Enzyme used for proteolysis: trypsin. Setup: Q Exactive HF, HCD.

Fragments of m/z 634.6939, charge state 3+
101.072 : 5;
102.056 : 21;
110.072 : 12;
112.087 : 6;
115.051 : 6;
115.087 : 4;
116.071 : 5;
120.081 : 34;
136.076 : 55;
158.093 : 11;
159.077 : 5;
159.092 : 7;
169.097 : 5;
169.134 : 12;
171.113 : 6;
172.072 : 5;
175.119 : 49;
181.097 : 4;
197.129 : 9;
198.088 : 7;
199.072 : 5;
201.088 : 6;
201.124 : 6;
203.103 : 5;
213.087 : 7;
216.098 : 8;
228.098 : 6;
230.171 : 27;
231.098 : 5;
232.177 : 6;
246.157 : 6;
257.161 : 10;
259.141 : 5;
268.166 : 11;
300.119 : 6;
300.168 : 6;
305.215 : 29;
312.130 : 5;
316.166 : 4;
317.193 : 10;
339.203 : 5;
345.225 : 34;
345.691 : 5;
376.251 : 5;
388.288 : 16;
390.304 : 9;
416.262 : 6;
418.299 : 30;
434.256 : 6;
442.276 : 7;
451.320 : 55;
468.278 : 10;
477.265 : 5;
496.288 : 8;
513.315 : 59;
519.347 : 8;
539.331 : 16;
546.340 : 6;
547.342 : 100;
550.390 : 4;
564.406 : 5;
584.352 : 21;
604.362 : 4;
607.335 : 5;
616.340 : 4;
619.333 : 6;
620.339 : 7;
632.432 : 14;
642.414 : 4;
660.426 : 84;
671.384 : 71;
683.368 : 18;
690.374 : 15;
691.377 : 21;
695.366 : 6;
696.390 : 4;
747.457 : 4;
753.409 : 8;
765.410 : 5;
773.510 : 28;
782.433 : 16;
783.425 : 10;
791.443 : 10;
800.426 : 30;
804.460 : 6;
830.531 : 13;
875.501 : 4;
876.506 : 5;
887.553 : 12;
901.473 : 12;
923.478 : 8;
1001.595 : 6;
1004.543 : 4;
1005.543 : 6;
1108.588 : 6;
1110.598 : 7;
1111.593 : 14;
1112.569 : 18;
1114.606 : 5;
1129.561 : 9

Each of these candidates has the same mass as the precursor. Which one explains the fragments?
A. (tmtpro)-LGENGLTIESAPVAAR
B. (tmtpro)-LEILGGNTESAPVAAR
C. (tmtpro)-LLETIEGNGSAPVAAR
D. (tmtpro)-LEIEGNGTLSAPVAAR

(B)
How many b and y ions does each candidate match? 11 for A, 18 for B, 10 for C and 11 for D.

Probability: 99%
Assignments:
102.056: imm. E
112.087: imm. R-17
115.051: internal GG
158.093: y1-17
159.077: internal SA
169.097: internal AP
169.134: internal PV-28
171.113: internal LG
172.072: internal GN
175.119: y1
197.129: internal PV
198.088: internal NT-18
203.103: internal TE-28
213.087: internal TE-18
216.098: internal NT
231.098: internal TE
246.157: y2
257.161: y5(2+)
268.166: internal APV
300.168: y3-17
305.215: cleaved tag
317.193: y3
339.203: internal APVA
390.304: a1
416.262: y4
418.299: b1
496.288: y5-17
513.315: y5
519.347: a2
547.342: b2
584.352: y6
632.432: a3
642.414: b3-18
660.426: b3
671.384: y7
773.510: b4
800.426: y8
830.531: b5
887.553: b6
901.473: y9
1001.595: b7
1129.561: y12